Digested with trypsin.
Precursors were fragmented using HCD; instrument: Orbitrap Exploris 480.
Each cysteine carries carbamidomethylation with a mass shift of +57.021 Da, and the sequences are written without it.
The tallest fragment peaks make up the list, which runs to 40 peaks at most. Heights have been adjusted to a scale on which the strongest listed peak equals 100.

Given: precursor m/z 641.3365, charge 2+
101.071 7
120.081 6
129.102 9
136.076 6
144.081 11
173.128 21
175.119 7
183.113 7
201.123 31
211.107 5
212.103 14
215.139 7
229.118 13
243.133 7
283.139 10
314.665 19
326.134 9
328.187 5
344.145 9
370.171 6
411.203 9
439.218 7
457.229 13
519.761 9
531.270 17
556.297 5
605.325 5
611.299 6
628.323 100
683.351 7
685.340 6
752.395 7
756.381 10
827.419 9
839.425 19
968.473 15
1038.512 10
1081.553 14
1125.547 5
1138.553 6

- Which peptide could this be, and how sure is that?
  SILESFVTETR (secure)

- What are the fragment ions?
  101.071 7 unassigned
120.081 6 imm F
129.102 9 unassigned
136.076 6 unassigned
144.081 11 unassigned
173.128 21 a(2)
175.119 7 y(1)
183.113 7 b(2)-18
201.123 31 b(2)
211.107 5 unassigned
212.103 14 unassigned
215.139 7 unassigned
229.118 13 unassigned
243.133 7 unassigned
283.139 10 unassigned
314.665 19 unassigned
326.134 9 unassigned
328.187 5 unassigned
344.145 9 unassigned
370.171 6 unassigned
411.203 9 unassigned
439.218 7 unassigned
457.229 13 unassigned
519.761 9 unassigned
531.270 17 unassigned
556.297 5 unassigned
605.325 5 y(5)
611.299 6 unassigned
628.323 100 unassigned
683.351 7 unassigned
685.340 6 unassigned
752.395 7 y(6)
756.381 10 unassigned
827.419 9 unassigned
839.425 19 y(7)
968.473 15 y(8)
1038.512 10 unassigned
1081.553 14 y(9)
1125.547 5 unassigned
1138.553 6 unassigned
Probable co-eluting peptide: EVDLVEISPNAQPPVCR, charge 3, m/z 641.66; its peaks: b(2) 229.118, b(3) 344.145, b(4) 457.229, y(4) 531.270, b(5) 556.297, y(5) 628.323, b(6) 685.340, y(6) 756.381, y(7) 827.419, y(9) 1038.512, y(10) 1125.547